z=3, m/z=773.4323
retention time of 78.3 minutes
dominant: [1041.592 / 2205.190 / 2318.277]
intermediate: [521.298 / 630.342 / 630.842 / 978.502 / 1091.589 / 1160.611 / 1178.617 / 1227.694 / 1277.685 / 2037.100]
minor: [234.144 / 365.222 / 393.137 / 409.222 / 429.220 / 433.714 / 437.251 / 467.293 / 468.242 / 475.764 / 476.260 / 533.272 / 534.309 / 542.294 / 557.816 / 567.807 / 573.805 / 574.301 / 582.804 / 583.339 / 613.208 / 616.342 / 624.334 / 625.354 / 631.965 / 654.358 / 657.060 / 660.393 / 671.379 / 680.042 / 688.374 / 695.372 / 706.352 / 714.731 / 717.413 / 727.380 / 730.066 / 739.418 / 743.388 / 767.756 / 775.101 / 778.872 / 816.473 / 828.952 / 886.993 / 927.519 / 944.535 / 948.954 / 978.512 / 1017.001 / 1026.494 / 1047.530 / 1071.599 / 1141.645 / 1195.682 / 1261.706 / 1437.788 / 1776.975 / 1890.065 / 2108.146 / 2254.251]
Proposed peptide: IPAM[Oxidation]LTTPHLSVPQVGLELASK
Match probability: 0.99
PTMs: oxidation on M4
Chemical formula: C104H176N26O31S
Calculated monoisotopic mass: 2317.2716 Da
Precursor error: +1.5 ppm
Neutral mass: 2317.275 Da
Ions assigned: p = 2318.28; y10 = 1041.59; y21 = 2205.19; b12 = 1277.69; b11 = 1178.62; b11-H2O = 1160.61; b10 = 1091.59; b12-H2O++ iso1 = 630.84; y10++ = 521.30; b12-H2O++ = 630.34; y12 = 1227.69; y19 = 2037.10; y7 = 717.41; y20 = 2108.15; y17 = 1776.98; y18 = 1890.07; y8 = 816.47; b14-NH3++ = 743.39; p-NH3+++ = 767.76; y9 = 944.54; b9 = 978.51; b4 = 429.22; y2 = 234.14; y9-NH3 = 927.52; y14++ = 739.42; b5 = 542.29; y6 = 660.39; int(PQVGLE) = 624.33; int(HLSV) = 437.25

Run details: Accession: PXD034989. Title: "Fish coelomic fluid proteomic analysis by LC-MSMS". The sample was digested using trypsin. Data were collected on timsTOF Pro.